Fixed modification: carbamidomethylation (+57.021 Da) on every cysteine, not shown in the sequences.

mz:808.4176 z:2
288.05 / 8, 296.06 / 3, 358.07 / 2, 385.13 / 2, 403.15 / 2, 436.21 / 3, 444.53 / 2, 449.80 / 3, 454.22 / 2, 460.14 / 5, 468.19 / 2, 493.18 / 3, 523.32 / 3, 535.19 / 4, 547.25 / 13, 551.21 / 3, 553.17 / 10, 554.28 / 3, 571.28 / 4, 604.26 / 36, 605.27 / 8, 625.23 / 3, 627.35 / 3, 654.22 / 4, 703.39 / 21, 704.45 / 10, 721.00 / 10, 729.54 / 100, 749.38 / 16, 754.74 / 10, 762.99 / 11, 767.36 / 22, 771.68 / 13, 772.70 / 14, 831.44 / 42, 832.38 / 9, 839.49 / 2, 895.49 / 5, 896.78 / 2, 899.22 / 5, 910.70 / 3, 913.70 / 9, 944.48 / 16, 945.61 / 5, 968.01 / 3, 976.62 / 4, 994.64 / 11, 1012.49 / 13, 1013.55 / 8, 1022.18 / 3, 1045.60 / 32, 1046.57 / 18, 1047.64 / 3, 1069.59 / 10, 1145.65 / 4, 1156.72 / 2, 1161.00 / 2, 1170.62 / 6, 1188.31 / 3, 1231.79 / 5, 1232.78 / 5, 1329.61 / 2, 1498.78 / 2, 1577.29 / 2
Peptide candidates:
  ASPESVTIQVGSGDIR - 99%
Chemical formula: C67H114N20O26 | Mass error: -0.4 ppm | Matched intensity: 74% | Backbone bonds with an ion: 12 of 15 | Observed mass: 1614.821 Da
Peak identities: 729.54 y14++, 831.44 y8, 604.26 y6, 1045.60 y10, 767.36 b8-H2O, 703.39 y7, 1046.57 y10 M+1, 944.48 y9, 772.70 y15++, 547.25 y5, 1012.49 b10, 994.64 b10-H2O, 704.45 y7 M+1, 1069.59 b11, 553.17 b6-H2O, 832.38 y8 M+1, 288.05 y2, 605.27 y6 M+1, 1013.55 b10 M+1, 945.61 y9 M+1, 895.49 b9-H2O, 460.14 y4, 1231.79 y12, 571.28 b6, 654.22 b7-H2O, 554.28 b6-H2O M+1, 523.32 y10++, 403.15 y3, 1156.72 b12, 454.22 b5-H2O

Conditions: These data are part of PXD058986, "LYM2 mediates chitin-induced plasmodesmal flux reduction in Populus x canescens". Sample species: Populus tremula x Populus alba. Conditions of this sample: strain: INRA 717-1B4; material: leaf; extract: chitin bead affinity pull-down, SDS-PAGE gel slice in-gel tryptic digest. Protein digestion was performed with trypsin. Acquisition instrument: LTQ Orbitrap Velos. Expect fragment mass errors of up to 0.5 m/z.